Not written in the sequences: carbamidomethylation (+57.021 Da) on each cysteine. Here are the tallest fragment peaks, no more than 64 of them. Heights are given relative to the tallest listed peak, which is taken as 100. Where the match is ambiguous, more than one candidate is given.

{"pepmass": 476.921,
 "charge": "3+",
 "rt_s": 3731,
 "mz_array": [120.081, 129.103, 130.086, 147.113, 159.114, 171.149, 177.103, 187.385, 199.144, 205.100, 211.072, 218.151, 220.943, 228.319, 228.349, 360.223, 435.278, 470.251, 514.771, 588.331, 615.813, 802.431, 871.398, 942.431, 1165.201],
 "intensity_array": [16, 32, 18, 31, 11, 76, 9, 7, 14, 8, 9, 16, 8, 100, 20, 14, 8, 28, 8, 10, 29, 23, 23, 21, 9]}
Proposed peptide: VVGFSHDVLDAAAK
Confidence: 0.99
Other candidates: none found
Modifications: none
Chemical formula: C64H101N17O20
Explained intensity: 56%
Bond coverage: 7 of 13
From protein: Glutamine-binding periplasmic protein (glnH, A0AAX2J652)
Position in protein: 72-85
Organism: Kingella kingae
Precursor neutral mass: 1427.741 Da
Stretches of unproven order: G3-S5, D7-V8, L9-D10
Fragment assignments: {"120.081": "F immonium", "129.103": "y1-H2O", "130.086": "y1-NH3", "147.113": "y1", "171.149": "a2", "199.144": "b2", "218.151": "y2", "360.223": "y4", "470.251": "y9++", "588.331": "y6", "615.813": "y12++", "802.431": "y8"}

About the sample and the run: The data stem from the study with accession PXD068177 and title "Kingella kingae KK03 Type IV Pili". The sample derives from Kingella kingae PYKK081. Recorded for this sample: strain: KK03; genotype: wild type; material: purified type IV pili; medium: chocolate agar. Proteins were subjected to digestion with trypsin. Instrument = Orbitrap Exploris 480.